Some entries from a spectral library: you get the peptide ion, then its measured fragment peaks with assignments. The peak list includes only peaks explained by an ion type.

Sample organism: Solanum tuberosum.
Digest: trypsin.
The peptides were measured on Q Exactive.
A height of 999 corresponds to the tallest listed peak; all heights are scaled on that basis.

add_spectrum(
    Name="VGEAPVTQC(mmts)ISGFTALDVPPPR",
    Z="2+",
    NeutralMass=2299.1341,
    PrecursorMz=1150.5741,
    msms=[(102.056, 38, "Imm-E"), (120.082, 68, "Imm-F"), (157.100, 100, "b2+"), (197.128, 177, "int(PV)"), (230.114, 97, "int(TQ)"), (286.141, 127, "b3+"), (329.180, 45, "a4+"), (352.196, 48, "y3-NH3+"), (357.177, 125, "b4+"), (369.222, 154, "y3+"), (426.236, 130, "a5+"), (449.250, 94, "y4-NH3+"), (454.229, 84, "b5+"), (466.278, 999, "y4+"), (525.303, 46, "a6+"), (553.297, 67, "b6+"), (565.347, 371, "y5+"), (575.236, 76, "int(PVTQC(mmts))"), (680.373, 72, "y6+"), (688.313, 44, "int(PVTQC(mmts)I)"), (793.457, 49, "y7+"), (864.497, 58, "y8+"), (965.543, 93, "y9+"), (1112.613, 34, "y10+"), (1169.634, 118, "y11+"), (1256.664, 217, "y12+"), (1369.749, 69, "y13+"), (1518.744, 88, "y14+"), (1747.851, 45, "y16+")]
)
Estimated probability: 0.99